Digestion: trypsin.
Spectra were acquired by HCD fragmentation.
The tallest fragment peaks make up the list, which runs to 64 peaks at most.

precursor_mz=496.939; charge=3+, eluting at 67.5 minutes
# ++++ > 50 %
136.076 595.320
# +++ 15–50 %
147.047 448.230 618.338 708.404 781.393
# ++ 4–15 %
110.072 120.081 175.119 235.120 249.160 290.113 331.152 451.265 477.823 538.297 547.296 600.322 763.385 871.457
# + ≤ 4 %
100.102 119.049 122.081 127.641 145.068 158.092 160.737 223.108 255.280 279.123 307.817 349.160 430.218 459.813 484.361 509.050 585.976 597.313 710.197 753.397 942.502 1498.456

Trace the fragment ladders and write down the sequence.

Neutral mass 1487.795 Da (precursor m/z 496.939, 3+).

The y series goes from the C-terminus, and its starting value is water plus a proton (19.018):
y1 175.119: +156.101 = R
y3 451.265: +276.146 = a gap, perhaps L/I + Y
y4 538.297: +87.032 = S
y5 595.320: +57.023 = G
y6 708.404: +113.084 = L/I
y7 871.457: +163.053 = Y
y8 942.502: +71.045 = A
Subtracting the last y ion from MH+: 546.30 = residues left unassigned

Take a proton (1.007) as the start and read the b series from the N-terminus:
b2 235.120: +234.113 = a gap, perhaps A + Y, or F + S, or H + P
b3 349.160: +114.040 = N
b4 448.230: +99.070 = V
b5 547.296: +99.066 = V
b6 618.338: +71.042 = A
b7 781.393: +163.055 = Y

Reading, N- to C-terminus: <234.113>NVVAYLGS<276.146>R (unresolved stretches are given as masses). Read L as L or I.

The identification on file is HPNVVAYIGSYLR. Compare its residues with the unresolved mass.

The gap of 234.113 is HP, calculated 234.112.
The gap of 276.146 is YL, calculated 276.147.
The peptide's calculated mass is 1487.788 Da.

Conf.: 0.99
Fragment assignments:
- y1+, 175.119
- y3+, 451.265
- y4+, 538.297
- y5+, 595.320
- y6+, 708.404
- y7+, 871.457
- y8+, 942.502
- b2+, 235.120
- b3+, 349.160
- b4+, 448.230
- b5+, 547.296
- b6+, 618.338
- b7+, 781.393
- y1-NH3+, 158.092
- b3-H2O+, 331.152
- b4-H2O+, 430.218
- b6-H2O+, 600.322
- b7-H2O+, 763.385
- imm. H, 110.072
- imm. Y, 136.076